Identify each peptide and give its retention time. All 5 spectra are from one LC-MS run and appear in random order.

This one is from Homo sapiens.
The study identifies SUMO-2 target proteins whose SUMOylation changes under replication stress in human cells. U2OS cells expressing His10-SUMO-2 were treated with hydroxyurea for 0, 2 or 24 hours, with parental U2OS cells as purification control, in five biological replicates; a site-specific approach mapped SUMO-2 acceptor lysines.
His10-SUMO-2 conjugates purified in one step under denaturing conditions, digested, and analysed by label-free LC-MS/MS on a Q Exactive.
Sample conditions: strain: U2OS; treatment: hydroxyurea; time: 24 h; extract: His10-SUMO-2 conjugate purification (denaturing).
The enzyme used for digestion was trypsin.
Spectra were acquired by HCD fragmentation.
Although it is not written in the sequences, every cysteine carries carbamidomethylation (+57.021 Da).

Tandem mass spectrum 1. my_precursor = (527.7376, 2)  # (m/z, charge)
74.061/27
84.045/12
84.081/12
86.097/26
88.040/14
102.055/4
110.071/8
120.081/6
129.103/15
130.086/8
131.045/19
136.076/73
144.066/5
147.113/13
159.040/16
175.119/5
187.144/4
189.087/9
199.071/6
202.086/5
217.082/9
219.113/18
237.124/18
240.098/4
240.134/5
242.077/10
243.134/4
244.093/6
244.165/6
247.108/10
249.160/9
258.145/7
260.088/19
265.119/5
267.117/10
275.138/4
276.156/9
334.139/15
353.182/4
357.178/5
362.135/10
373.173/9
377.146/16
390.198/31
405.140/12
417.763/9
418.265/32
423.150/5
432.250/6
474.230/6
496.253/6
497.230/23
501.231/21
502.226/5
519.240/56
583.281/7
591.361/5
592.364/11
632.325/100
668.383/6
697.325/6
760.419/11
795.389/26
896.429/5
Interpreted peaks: y1 at 147.113, y2 at 276.156, y3 at 390.198, y4 at 519.240, y5 at 632.325, y6 at 795.389, y7 at 896.429, b1 at 159.040, b2 at 260.088, b3 at 423.150, y1-H2O at 129.103, y1-NH3 at 130.086, y2-H2O at 258.145, y3-NH3 at 373.173, y4-H2O at 501.231, b2-H2O at 242.077, b3-H2O at 405.140, a1 at 131.045, int TY-CO at 237.124, int IE at 243.134, int EN at 244.093, int TY-H2O at 247.108, int TY at 265.119, int IEN at 357.178, imm(T) at 74.061, imm(E-H2O) at 84.045, imm(K-NH3) at 84.081, imm(L/I) at 86.097, imm(D) at 88.040, imm(E) at 102.055, imm(Y) at 136.076
Plausible peptides:
1) (carb)-DTYIENEK (0.99)
Retention time: 35.3 min

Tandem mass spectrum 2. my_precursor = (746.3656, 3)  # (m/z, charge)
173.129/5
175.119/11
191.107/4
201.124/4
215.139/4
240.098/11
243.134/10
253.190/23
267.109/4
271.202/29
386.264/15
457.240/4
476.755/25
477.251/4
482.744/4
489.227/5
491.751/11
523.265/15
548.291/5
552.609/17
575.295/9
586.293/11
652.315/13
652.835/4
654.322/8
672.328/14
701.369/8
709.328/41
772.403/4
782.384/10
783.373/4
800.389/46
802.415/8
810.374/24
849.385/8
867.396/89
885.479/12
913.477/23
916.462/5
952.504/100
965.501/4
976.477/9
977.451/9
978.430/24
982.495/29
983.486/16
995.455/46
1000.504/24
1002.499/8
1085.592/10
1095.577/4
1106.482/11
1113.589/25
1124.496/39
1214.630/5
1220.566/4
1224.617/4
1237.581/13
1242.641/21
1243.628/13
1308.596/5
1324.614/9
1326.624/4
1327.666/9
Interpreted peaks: y1 at 175.119, y4 at 523.265, y6 at 709.328, y7 at 810.374, y8 at 867.396, y9 at 995.455, y10 at 1124.496, y11 at 1237.581, y12 at 1324.614, y14²⁺ at 783.373, b6 at 672.328, b7 at 800.389, b8 at 913.477, b8²⁺ at 457.240, b9 at 1000.504, b10 at 1113.589, b11 at 1242.641, y8-H2O at 849.385, y9-H2O at 977.451, y9-NH3 at 978.430, y9-H2O²⁺ at 489.227, y10-H2O at 1106.482, y11-NH3 at 1220.566, b6-H2O at 654.322, b7-H2O at 782.384, b9-H2O at 982.495, b9-NH3 at 983.486, b9-H2O²⁺ at 491.751, b10-H2O at 1095.577, b10-H2O²⁺ at 548.291, b11-H2O at 1224.617, a8 at 885.479, a10 at 1085.592, a11 at 1214.630, int LS-CO at 173.129, int LS at 201.124, int LE-CO at 215.139, int LE at 243.134
Plausible peptides:
1) EERSGLQLSLEQGTGENSFR (0.99)
Retention time: 53.1 min

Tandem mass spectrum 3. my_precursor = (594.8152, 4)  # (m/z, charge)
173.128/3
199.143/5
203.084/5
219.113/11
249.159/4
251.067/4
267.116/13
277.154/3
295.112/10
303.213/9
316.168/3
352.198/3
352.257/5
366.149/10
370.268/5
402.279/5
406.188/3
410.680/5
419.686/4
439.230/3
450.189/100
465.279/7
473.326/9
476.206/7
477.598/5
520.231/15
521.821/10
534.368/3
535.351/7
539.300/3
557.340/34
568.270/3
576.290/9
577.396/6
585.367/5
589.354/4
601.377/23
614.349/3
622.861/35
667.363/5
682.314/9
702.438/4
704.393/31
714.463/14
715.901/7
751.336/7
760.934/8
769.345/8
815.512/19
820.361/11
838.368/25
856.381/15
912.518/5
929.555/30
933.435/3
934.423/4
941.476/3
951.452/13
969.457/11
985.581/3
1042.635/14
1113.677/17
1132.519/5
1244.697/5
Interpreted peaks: y2 at 303.213, y3 at 402.279, y4 at 473.326, y5 at 601.377, y6 at 714.463, y7 at 815.512, y8 at 929.555, y8²⁺ at 465.279, y9 at 1042.635, y9²⁺ at 521.821, y10 at 1113.677, y10²⁺ at 557.340, y11 at 1244.697, y11²⁺ at 622.861, y12²⁺ at 704.393, y13²⁺ at 760.934, b3 at 352.198, b4 at 439.230, b5 at 568.270, b6 at 682.314, b7 at 769.345, b8 at 856.381, b9 at 969.457, b10 at 1132.519, y8-NH3 at 912.518, y11-NH3²⁺ at 614.349, b7-H2O at 751.336, b8-H2O at 838.368, b8-H2O²⁺ at 419.686, b9-H2O at 951.452, int MA at 203.084, int LY-CO at 249.159, int YM-CO at 267.116, int LY at 277.154, int YM at 295.112, int MAL at 316.168, int YMA at 366.149
Plausible peptides:
1) LTHSENSSLYMALNTLQAVRK (0.99)
Retention time: 64.5 min

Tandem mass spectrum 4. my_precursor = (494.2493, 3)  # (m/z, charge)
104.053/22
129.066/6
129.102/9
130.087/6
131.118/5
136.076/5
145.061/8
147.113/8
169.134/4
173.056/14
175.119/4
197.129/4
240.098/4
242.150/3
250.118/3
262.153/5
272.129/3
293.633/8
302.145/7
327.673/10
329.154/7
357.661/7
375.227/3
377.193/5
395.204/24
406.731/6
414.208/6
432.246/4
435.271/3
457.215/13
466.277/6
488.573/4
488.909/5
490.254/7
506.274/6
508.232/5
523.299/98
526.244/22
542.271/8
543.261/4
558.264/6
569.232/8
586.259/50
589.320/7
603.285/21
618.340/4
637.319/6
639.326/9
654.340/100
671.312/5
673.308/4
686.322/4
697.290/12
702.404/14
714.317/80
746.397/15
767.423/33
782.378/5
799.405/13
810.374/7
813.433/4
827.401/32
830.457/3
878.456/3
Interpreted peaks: y1 at 147.113, y3 at 466.277, y4 at 523.299, y4²⁺ at 262.153, y5 at 654.340, y5²⁺ at 327.673, y6 at 767.423, b1 at 173.056, b2 at 329.154, b3 at 457.215, b4 at 586.259, b4²⁺ at 293.633, b5 at 714.317, b5²⁺ at 357.661, b6 at 827.401, b6²⁺ at 414.208, b8²⁺ at 508.232, y1-H2O at 129.102, y1-NH3 at 130.087, y4-NH3 at 506.274, y5-NH3 at 637.319, y7-NH3 at 878.456, b4-NH3 at 569.232, b5-NH3 at 697.290, b6-NH3 at 810.374, a1 at 145.061, a4 at 558.264, a5 at 686.322, a6 at 799.405, prec-NH3³⁺ at 488.573, int QL at 242.150, int GYR at 377.193, int RQEQ at 542.271, imm(M) at 104.053, imm(Y) at 136.076, prec-NH3³⁺+i at 488.909
Plausible peptides:
1) (carb)-ERQEQLMGYRK (0.99)
Retention time: 31.2 min

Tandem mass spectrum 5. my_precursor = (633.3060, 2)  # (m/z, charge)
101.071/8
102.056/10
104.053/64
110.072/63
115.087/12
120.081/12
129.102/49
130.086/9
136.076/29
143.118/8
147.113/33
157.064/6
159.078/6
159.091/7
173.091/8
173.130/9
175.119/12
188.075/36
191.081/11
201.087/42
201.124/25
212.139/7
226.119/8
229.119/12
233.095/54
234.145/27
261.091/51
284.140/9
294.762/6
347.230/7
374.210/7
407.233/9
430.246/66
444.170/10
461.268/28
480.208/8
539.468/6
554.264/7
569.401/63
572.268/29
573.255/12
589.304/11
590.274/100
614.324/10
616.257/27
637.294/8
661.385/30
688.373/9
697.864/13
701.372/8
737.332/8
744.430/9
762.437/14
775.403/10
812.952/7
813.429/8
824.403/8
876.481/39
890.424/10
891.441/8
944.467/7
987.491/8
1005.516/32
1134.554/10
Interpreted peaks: y1 at 147.113, y2 at 234.145, y3 at 347.230, y4 at 461.268, y6 at 661.385, y7 at 762.437, y8 at 876.481, y9 at 1005.516, y10 at 1134.554, b2 at 261.091, y1-H2O at 129.102, y1-NH3 at 130.086, y7-H2O at 744.430, a2 at 233.095, imm(E) at 102.056, imm(M) at 104.053
Plausible peptides:
1) MEENTSINLSK (0.99)
Retention time: 35.4 min